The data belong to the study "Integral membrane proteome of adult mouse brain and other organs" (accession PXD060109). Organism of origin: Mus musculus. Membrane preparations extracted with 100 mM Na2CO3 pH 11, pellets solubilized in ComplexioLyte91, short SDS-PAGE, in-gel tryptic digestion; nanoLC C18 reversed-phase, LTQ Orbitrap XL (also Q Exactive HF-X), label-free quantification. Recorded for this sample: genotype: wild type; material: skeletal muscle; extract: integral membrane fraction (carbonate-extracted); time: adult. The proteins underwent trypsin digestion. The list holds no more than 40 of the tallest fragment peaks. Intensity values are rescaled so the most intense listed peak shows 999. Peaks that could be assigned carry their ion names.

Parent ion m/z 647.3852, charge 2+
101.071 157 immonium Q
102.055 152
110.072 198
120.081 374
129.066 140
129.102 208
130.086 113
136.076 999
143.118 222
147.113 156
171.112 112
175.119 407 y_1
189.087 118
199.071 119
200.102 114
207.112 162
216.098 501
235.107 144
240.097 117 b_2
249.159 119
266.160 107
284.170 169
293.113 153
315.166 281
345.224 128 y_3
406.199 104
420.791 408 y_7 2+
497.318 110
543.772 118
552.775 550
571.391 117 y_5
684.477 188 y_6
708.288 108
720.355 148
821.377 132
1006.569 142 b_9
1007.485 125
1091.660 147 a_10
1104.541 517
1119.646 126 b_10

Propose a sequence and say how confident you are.
* [Gln->pyro-Glu]-QQVDRLLLGLR (prob. 0.99)
Looks chimeric with: TNVLYELAQYASEPSEQEHLHK (4+, m/z 647.32): y_1 at 147.113 | b_2 at 216.098 | y_2 at 284.170 | b_3 at 315.166 | b_6 at 720.355 | y_8 at 1007.485 | y_9 at 1104.541